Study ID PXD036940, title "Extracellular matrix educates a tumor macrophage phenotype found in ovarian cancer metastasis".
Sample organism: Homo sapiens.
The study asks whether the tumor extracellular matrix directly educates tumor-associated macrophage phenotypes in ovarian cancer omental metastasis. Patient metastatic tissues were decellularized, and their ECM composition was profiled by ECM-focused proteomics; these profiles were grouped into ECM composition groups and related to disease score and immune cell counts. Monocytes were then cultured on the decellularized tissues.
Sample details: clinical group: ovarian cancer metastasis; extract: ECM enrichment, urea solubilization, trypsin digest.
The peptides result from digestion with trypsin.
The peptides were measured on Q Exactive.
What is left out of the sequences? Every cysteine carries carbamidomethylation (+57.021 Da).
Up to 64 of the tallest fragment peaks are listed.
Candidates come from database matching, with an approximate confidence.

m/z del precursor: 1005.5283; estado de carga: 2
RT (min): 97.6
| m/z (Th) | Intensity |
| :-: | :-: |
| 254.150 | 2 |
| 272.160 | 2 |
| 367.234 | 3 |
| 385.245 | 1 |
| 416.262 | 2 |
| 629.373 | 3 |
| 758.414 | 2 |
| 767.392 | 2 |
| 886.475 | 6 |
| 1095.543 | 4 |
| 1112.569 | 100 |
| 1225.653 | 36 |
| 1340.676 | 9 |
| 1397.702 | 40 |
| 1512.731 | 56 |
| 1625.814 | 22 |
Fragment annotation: y3 +LQR (416.262) | y5 +NV (629.373) | y6 +E (758.414) | y7 +Q (886.475) | y9 +PE (1112.569) | y10 +L (1225.653) | y11 +D (1340.676) | y12 +G (1397.702) | y13 +D (1512.731) | y14 +L (1625.814) | b3 +GLT (272.160) | b4 +L (385.245) | y9-17 (1095.543) | b3-18 (254.150) | b4-18 (367.234) | b8-18 (767.392)
Peptide: GLTLLDGDLPEQENVLQR
Probability correct: 0.99
Other contenders: none
Share of listed intensity explained: 100%
Bond coverage: 11 of 17
Protein match: Perilipin-1 (PLIN1, O60240)
Location: 6-23
Observed mass: 2009.042 Da
Residues whose order the peaks leave open: G1-T3, P10-E11, N14-V15, L16-R18